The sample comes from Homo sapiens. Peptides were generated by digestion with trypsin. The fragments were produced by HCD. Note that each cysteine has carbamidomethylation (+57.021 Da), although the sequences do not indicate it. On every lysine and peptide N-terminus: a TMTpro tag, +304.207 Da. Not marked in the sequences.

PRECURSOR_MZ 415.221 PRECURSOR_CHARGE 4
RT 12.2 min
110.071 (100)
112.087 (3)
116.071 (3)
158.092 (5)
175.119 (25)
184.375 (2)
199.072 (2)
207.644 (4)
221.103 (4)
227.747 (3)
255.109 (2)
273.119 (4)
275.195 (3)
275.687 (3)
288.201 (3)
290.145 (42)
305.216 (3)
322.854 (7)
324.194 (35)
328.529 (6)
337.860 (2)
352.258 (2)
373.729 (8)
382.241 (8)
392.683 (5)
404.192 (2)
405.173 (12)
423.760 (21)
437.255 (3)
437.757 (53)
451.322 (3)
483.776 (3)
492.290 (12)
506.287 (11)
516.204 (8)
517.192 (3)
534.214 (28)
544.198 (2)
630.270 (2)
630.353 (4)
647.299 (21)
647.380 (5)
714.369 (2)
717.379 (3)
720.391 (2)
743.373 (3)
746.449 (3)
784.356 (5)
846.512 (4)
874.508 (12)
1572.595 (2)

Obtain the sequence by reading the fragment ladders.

The precursor sits at m/z 415.221 with charge 4+, so the neutral mass is 1656.855 Da.

y series read C-terminus first; origin at water plus a proton (19.018):
y1 175.119: +156.101 = R
y2 290.145: +115.026 = D
y3 405.173: +115.028 = D
y4 534.214: +129.041 = E
y5 647.299: +113.085 = L/I
y6 784.356: +137.057 = H
Going from the last y ion to the whole peptide (MH+): 873.51 = a stretch of undetermined residues

We read the b series from the N-terminus, starting from a proton (1.007):
b(n) 647.380: +646.373 = possibly R + W, after taking off the terminal +304.21
b(n) 746.449: +99.069 = V
b(n) 874.508: +128.059 = Q

These singly charged ions give only part of the sequence: [646.373 Da]VQHLEDDR. L is written for L/I.

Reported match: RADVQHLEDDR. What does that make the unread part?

646.373 = [+304.2071]-RAD (calculated 646.372)
Calculated mass 1656.850 Da; observed 1656.855 Da.

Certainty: 0.99
Peak assignments:
ion	m/z
Imm-H	110.071
Imm-R-NH3	112.087
y(1)-NH3+	158.092
y(1)+	175.119
y(2)-NH3+	273.119
y(2)+	290.145
tag ion	305.216
b(3)++	324.194
b(6)+++	337.860
b(4)++	373.729
y(6)++	392.683
y(3)+	405.173
b(5)++	437.757
b(6)++	506.287
y(4)-H2O+	516.204
y(4)-NH3+	517.192
y(4)+	534.214
y(5)-NH3+	630.270
b(3)-NH3+	630.353
y(5)+	647.299
b(3)+	647.380
b(4)+	746.449
y(6)+	784.356
a(5)+	846.512
b(5)+	874.508